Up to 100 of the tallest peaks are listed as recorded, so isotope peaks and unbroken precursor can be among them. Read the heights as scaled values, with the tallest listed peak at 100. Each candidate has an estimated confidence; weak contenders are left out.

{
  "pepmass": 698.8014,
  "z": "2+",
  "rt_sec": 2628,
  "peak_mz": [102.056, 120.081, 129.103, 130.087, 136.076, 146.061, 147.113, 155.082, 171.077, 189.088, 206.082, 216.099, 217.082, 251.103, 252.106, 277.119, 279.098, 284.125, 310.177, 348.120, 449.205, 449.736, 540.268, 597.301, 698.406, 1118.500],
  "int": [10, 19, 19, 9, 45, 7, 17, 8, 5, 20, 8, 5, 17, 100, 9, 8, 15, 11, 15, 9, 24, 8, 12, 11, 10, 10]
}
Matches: {"DYSENTFTEYK": "good"}
Formula: C62H85N13O24 | Calculated mass: 1395.5830 Da | Bond coverage: 4 of 10 | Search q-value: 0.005 | Termini: one end was not made by the enzyme | Residues the ladder does not order: D1-Y2, S3-F7, T8-E9
Assigned peaks:
147.113 y1+
310.177 y2+
540.268 y4+
1118.500 y9+
279.098 b2+
129.103 y1-H2O+
130.087 y1-NH3+
348.120 b3-H2O+
251.103 a2+
189.088 internal SE-CO
216.099 internal NT
217.082 internal SE
102.056 immonium E
120.081 immonium F
136.076 immonium Y
252.106 a2+ isotope

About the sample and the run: In terms of species, the sample is from Equus caballus. Proteins were digested with trypsin. Spectrometer: Q Exactive.